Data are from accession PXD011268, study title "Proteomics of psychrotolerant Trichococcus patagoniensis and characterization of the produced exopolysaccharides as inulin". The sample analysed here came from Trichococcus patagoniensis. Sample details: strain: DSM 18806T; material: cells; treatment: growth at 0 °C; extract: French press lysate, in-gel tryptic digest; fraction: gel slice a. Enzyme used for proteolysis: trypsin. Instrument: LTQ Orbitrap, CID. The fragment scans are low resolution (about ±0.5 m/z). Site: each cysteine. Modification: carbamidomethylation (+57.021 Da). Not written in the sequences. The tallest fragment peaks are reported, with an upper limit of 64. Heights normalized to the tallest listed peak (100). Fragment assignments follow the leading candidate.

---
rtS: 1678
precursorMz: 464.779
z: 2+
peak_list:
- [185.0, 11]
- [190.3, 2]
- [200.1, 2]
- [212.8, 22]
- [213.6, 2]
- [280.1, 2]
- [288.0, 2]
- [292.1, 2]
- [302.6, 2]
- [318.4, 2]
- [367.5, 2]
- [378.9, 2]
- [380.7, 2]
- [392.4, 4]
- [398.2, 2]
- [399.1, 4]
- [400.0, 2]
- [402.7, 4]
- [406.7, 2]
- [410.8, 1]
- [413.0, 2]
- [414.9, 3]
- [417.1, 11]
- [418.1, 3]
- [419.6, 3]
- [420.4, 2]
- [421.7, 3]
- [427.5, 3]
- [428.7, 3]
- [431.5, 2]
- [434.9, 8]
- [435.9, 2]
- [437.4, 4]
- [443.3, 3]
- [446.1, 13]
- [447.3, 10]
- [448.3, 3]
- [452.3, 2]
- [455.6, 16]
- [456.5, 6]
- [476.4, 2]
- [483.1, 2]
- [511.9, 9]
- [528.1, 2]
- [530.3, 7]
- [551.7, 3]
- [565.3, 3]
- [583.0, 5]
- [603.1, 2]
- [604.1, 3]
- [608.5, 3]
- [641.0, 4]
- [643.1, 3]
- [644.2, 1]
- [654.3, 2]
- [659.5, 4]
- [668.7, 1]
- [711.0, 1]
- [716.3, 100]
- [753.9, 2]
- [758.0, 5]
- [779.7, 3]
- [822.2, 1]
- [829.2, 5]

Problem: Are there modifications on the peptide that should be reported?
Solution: No, none.

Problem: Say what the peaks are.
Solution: 185.0 [a2] | 212.8 [b2] | 399.1 [b4] | 455.6 [parent-H2O++] | 530.3 [y4] | 716.3 [y6] | 829.2 [y7]

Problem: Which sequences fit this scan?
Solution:
1. VIGEELIR: 98%

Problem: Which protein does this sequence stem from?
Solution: BREX system P-loop protein BrxC (C8U37_11465, A0A2T5IHR1), residues 867 to 874.

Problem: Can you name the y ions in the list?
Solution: y4, y6 and y7.